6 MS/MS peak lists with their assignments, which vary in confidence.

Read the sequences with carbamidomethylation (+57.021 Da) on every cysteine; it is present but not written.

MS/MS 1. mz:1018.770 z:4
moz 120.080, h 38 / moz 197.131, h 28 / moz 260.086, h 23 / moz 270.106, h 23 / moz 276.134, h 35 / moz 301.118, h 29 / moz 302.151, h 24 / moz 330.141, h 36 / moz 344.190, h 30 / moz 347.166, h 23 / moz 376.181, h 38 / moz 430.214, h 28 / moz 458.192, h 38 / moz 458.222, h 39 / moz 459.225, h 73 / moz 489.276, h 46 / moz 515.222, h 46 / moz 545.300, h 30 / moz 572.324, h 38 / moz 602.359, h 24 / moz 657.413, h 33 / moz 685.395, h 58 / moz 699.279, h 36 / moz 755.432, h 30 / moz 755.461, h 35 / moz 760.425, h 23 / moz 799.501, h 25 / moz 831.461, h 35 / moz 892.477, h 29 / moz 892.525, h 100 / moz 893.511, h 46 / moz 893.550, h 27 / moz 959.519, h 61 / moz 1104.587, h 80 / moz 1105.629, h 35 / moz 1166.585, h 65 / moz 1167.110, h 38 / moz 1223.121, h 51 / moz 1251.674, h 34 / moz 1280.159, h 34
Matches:
1. (-17.03)-QAFQGDSIPVFDLLILGVGPDGHTCSLFPDHPLLQER - 60%
Fragment assignments: y9 1104.587 | y22(2+) 1223.121 | b5 515.222 | immonium F 120.080 | b4 458.192 | b3 330.141 | b7-18 699.279 | y6 755.432 | y4 545.300 | y7 892.477 | a3 302.151 | int. GPD 270.106 | int. GDS 260.086

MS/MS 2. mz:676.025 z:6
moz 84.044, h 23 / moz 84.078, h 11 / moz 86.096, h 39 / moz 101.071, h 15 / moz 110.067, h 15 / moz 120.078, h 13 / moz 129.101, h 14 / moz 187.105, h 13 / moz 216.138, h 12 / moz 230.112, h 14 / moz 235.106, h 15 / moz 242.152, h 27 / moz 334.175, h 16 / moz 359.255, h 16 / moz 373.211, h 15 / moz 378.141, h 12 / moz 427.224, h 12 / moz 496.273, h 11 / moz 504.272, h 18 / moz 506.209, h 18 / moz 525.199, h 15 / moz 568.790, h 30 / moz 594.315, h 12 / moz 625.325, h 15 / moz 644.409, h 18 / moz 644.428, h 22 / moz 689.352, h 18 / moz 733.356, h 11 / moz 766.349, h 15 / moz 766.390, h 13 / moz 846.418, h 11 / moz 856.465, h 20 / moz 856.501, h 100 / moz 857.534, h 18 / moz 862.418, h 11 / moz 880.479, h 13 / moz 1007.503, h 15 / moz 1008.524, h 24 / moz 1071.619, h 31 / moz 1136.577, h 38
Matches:
1. KLHEEEIQELQAQIQEQHVQIDVDVSKPDLTAALR - 60%
Fragment assignments: y8 856.501 | immonium L/I 86.096 | b9 1136.577 | y10 1071.619 | b9(2+) 568.790 | int. IQ 242.152 | immonium E-18 84.044 | y6 644.409 | b11(2+) 689.352 | immonium Q 101.071 | b8 1007.503 | int. HEEE 525.199 | b10(2+) 625.325 | b7-17 862.418

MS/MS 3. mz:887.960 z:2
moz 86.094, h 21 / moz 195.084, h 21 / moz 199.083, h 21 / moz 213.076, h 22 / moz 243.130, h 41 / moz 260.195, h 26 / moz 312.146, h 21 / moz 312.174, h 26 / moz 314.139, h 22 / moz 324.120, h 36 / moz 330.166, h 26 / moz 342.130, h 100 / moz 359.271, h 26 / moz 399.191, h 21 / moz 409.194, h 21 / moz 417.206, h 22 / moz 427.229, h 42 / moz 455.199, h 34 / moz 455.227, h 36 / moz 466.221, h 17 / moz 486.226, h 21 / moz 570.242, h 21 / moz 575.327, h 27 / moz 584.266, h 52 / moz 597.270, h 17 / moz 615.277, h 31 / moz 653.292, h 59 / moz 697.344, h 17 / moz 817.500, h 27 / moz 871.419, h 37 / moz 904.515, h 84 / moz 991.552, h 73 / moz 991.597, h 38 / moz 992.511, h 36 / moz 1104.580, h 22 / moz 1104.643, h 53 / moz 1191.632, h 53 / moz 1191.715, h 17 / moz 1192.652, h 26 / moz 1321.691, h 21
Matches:
1. (-17.03)-QTELESLSSELSEVLK - 90%
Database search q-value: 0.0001
Residues whose order the peaks leave open: Q1-E3, S9-E13, V14-K16
Fragment assignments: b3 342.130 | y8 904.515 | y9 991.552 | b6-18 653.292 | y10 1104.643 | b5 584.266 | a4 427.229 | b8 871.419 | b3-18 324.120 | b4 455.227 | y3 359.271 | int. ESLS 417.206 | a3 314.139

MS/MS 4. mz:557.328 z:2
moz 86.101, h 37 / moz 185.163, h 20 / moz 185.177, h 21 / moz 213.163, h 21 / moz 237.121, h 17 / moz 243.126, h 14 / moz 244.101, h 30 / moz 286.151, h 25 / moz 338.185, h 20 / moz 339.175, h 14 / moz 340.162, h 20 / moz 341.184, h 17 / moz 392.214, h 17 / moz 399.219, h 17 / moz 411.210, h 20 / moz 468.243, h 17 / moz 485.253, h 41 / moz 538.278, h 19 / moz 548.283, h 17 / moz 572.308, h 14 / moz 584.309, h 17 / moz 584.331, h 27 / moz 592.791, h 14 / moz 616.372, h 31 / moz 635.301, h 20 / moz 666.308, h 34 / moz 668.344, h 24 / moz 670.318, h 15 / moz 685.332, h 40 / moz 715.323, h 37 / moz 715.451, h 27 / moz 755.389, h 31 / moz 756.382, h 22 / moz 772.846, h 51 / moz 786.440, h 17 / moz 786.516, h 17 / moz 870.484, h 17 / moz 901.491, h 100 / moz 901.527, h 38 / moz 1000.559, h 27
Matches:
1. IVDAVIEQVK - 50%
Fragment assignments: y8 901.491 | y5 616.372 | y9 1000.559 | b2 213.163 | a2 185.163 | b4 399.219

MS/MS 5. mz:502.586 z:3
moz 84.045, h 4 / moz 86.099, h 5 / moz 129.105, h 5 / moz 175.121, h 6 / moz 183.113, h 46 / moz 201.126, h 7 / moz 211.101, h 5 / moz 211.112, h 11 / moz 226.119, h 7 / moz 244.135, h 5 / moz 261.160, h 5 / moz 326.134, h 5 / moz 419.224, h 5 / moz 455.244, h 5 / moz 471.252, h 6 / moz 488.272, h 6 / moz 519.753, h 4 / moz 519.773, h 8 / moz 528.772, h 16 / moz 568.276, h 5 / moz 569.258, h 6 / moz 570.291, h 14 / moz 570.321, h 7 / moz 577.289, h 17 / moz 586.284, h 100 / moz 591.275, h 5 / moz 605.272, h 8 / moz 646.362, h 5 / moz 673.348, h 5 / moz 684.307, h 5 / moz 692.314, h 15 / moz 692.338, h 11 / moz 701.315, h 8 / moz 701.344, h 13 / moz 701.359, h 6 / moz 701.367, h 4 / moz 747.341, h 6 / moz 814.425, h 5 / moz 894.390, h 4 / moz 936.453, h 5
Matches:
1. RDQAVMISGESGAGK - 70%
Fragment assignments: y8 692.314 | b5 570.291 | b6 701.344 | immonium L/I 86.099 | y5 419.224 | b6-17 684.307 | a6 673.348 | b7 814.425 | y10 936.453 | immonium E-18 84.045

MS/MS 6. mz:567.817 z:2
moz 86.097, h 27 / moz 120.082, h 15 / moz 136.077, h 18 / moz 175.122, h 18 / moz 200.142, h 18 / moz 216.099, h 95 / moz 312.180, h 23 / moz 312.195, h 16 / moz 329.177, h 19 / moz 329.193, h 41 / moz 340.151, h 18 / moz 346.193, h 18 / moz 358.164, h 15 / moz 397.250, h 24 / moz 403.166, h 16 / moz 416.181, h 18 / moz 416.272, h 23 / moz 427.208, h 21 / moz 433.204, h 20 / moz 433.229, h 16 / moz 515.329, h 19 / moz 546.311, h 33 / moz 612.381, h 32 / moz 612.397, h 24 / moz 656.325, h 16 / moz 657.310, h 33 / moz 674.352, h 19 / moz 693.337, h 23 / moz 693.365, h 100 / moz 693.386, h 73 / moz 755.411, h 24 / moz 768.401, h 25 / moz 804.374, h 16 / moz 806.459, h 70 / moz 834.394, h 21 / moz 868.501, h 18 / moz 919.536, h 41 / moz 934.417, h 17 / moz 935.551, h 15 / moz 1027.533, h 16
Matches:
1. TNLIFLSGNR - 70%
Fragment assignments: y6 693.365 | b2 216.099 | y7 806.459 | y8 919.536 | immonium L/I 86.097 | b3 329.177 | y1 175.122 | y4-17 416.181 | immonium F 120.082

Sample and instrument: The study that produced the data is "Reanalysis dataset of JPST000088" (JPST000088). Source species: Homo sapiens. Digestion enzyme: trypsin. Analysis was carried out on TripleTOF 5600.